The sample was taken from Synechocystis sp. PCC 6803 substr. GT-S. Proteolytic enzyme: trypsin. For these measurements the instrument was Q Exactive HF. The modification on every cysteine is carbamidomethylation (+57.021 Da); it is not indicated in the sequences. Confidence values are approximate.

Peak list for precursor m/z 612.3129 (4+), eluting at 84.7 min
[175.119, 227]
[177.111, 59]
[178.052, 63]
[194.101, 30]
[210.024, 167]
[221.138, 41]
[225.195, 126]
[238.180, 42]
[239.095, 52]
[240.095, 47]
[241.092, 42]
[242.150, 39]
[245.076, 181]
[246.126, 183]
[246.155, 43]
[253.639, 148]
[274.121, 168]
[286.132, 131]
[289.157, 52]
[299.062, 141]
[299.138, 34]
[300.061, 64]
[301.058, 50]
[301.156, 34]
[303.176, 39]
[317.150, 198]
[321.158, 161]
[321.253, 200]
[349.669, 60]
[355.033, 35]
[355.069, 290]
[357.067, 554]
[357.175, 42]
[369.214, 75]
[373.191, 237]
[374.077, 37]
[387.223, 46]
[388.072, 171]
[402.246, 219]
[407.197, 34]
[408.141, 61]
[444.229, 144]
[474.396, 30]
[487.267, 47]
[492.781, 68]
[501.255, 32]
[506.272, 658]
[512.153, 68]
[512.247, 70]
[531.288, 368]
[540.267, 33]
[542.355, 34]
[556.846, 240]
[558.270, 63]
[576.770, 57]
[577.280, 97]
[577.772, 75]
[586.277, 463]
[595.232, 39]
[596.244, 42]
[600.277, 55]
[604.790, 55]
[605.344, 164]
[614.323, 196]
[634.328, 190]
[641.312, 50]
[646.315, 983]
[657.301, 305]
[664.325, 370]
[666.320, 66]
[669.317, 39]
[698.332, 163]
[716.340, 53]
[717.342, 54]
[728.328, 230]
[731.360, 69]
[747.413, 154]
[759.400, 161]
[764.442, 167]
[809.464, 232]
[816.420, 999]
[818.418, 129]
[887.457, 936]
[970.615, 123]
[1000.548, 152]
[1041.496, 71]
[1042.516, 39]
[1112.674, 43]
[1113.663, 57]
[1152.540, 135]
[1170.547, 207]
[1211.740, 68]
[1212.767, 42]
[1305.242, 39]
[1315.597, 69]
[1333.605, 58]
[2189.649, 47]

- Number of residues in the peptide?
  Its length is 23 residues.

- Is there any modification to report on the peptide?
  Nope.

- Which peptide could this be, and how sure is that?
  CLVAGGTGPLDEYLIAGIDEINR
Estimated confidence: 99%

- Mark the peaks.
  175.119 → y1
289.157 → y2
402.246 → y3
531.288 → y4
646.315 → y5
759.400 → y6
816.420 → y7
887.457 → y8
1000.548 → y9
274.121 → b2
373.191 → b3
444.229 → b4
501.255 → b5
558.270 → b6
716.340 → b8
1041.496 → b11
1170.547 → b12
1333.605 → b13
540.267 → b6-H2O
641.312 → b7-H2O
698.332 → b8-H2O
1152.540 → b12-H2O
1315.597 → b13-H2O
246.126 → a2
242.150 → internal IAG
245.076 → internal DE
357.175 → internal EIN
369.214 → internal TGPL
408.141 → internal DEY
731.360 → internal PLDEYL